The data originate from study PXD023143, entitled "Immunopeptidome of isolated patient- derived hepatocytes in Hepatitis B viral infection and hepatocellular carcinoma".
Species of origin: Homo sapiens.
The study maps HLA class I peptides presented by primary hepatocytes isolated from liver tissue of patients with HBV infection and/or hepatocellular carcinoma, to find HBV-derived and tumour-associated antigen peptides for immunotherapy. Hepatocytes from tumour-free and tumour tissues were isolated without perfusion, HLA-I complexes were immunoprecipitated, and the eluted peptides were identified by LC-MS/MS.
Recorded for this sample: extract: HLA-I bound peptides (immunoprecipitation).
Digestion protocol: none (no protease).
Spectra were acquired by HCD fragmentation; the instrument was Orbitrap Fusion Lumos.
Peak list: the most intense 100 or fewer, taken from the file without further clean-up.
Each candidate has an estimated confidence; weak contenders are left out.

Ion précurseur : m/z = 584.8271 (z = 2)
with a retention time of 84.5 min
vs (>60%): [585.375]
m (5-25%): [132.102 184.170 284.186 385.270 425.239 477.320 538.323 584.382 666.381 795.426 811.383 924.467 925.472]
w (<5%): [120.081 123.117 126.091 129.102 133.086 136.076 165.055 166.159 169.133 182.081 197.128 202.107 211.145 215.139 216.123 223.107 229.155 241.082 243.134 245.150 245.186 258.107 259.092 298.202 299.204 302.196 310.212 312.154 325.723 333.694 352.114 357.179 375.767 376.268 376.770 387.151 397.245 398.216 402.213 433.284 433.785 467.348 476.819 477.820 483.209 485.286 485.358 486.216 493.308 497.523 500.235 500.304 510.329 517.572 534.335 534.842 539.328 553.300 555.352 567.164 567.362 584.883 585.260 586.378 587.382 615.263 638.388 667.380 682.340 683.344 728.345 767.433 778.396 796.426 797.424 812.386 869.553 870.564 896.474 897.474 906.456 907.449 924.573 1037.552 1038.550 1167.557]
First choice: LPVDIQEEIL
Match probability: 0.99
Formula: C53H89N11O18 | Calculated mass: 1167.6387 Da | Precursor error: +0.8 ppm | Intensity explained: 30% | Backbone bonds with an ion: 8 of 9 | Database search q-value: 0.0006 | From protein: DNA polymerase iota (POLI, Q9UNA4) | Residues: 535-544 | Taxon: Homo sapiens | Precursor neutral mass: 1167.640 Da | Order taken from the database: L1-P2
Peak annotations:
132.102  y1
211.145  b2
245.186  y2
310.212  b3
312.154  internal PVD
357.179  internal DIQ
387.151  internal QEE
397.245  a4
425.239  b4
486.216  internal DIQE
500.235  internal IQEE
510.329  a5
538.323  b5
539.328  b5 M+1
553.300  internal PVDIQ
638.388  a6
666.381  b6
667.380  b6 M+1
682.340  internal PVDIQE
683.344  internal PVDIQE M+1
767.433  a7
778.396  b7-NH3
795.426  b7
796.426  b7 M+1
797.424  b7 M+2
896.474  a8
897.474  a8 M+1
906.456  b8-H2O
924.467  b8
925.472  b8 M+1
1037.552  b9
1038.550  b9 M+1